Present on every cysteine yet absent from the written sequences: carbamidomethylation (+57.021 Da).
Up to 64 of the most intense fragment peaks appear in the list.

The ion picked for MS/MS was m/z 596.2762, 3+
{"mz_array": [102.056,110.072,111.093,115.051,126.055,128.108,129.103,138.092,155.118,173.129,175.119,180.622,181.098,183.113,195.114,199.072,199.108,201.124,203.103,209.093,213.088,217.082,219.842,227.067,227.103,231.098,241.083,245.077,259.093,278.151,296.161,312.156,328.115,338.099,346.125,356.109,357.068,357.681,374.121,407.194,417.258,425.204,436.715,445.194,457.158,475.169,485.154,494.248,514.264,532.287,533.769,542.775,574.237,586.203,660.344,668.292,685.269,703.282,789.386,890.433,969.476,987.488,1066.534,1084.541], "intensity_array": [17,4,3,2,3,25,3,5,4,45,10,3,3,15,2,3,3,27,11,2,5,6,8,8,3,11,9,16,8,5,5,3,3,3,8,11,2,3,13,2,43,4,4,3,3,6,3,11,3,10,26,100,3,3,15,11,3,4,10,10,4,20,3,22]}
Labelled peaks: y1+ = 175.119; y2+ = 417.258; y3+ = 532.287; y4+ = 660.344; y5+ = 789.386; y6+ = 890.433; y7+ = 987.488; y7++ = 494.248; y8+ = 1084.541; y8++ = 542.775; b2+ = 201.124; b4+ = 445.194; b5+ = 574.237; b6+ = 703.282; y6-H2O++ = 436.715; y7-H2O+ = 969.476; y8-H2O+ = 1066.534; y8-H2O++ = 533.769; b2-H2O+ = 183.113; b3-H2O+ = 312.156; b6-H2O+ = 685.269; a2+ = 173.129; int PT-H2O = 181.098; int PP = 195.114; int PT = 199.108; int TE-CO = 203.103; int EP-H2O = 209.093; int TE-H2O = 213.088; int ED-CO = 217.082; int ED-H2O = 227.067; int EP = 227.103; int TE = 231.098; int EE-H2O = 241.083; int ED = 245.077; int EE = 259.093; int PPT-H2O = 278.151; int PPT = 296.161; int TED-H2O = 328.115; int TED = 346.125; int EDE-H2O = 356.109; int EDE = 374.121; int EPPT = 425.204; int TEDE = 475.169; int PPTEQD = 668.292; E immonium = 102.056
Peptide: VTEDEEPPTEQDK(gg)R - firm, 99%
Modified residues: a diglycine remnant of ubiquitin on K13 | Chemical formula: C72H115N21O32 | Mass error: +2.8 ppm | Share of listed intensity explained: 87% | Bond coverage: 11 of 13 | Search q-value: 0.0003 | Protein match: Importin-11 (IPO11, Q9UI26) | Taxon: Homo sapiens | Residues whose order the peaks leave open: V1-T2, E3-D4

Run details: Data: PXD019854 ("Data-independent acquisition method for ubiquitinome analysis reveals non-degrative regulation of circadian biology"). The sample was sourced from Homo sapiens. Experimental condition: strain: U2OS; material: cells; treatment: MG132 (proteasome inhibitor); dose: 10 µM; time: 4 h; medium: DMEM with 10% fetal bovine serum; extract: diGly (K-ε-GG) antibody enrichment; fraction: pool P2. The proteins were cleaved with trypsin. Tandem mass spectra were obtained on Q Exactive by means of HCD fragmentation.